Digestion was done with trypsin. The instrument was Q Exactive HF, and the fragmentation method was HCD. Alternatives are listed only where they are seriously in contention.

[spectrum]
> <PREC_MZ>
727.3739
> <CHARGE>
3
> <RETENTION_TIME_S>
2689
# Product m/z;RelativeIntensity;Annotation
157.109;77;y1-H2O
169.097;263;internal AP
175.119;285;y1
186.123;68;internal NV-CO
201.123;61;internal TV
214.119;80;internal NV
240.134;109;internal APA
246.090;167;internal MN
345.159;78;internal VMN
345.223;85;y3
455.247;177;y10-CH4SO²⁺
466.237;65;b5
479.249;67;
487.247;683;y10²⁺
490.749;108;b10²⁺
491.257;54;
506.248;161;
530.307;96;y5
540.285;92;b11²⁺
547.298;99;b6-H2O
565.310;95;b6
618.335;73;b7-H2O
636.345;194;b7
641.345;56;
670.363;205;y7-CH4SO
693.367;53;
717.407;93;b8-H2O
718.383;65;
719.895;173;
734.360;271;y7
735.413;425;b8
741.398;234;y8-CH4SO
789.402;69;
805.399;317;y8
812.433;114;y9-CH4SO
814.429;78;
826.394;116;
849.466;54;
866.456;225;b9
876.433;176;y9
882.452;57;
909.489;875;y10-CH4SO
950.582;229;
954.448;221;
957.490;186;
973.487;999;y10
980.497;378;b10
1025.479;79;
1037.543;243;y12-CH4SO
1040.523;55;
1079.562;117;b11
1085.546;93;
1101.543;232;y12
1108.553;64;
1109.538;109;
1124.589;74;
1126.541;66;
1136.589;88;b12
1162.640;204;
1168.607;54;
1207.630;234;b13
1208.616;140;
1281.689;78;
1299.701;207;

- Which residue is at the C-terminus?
  Arginine (R).

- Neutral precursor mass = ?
  2179.100 Da = 3 × (m/z − 1.00728).

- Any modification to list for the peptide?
  Yes, it has oxidation on M18.

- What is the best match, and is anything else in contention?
  GGLHTVAVMNVGAPAAGM(ox)NAAVR (very strong, 99%)

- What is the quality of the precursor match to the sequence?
  theoretical_mz=727.3736; error=+0.4 ppm.

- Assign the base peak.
  At m/z 973.487: y10, corresponding to the last 10 residues (PAAGMNAAVR), charge 1+.

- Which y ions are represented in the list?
  y1, y3, y5, y7, y8, y9, y10 and y12.

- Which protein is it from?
  ATP-dependent 6-phosphofructokinase, muscle type (Pfkm, P47857), residues 398 to 420.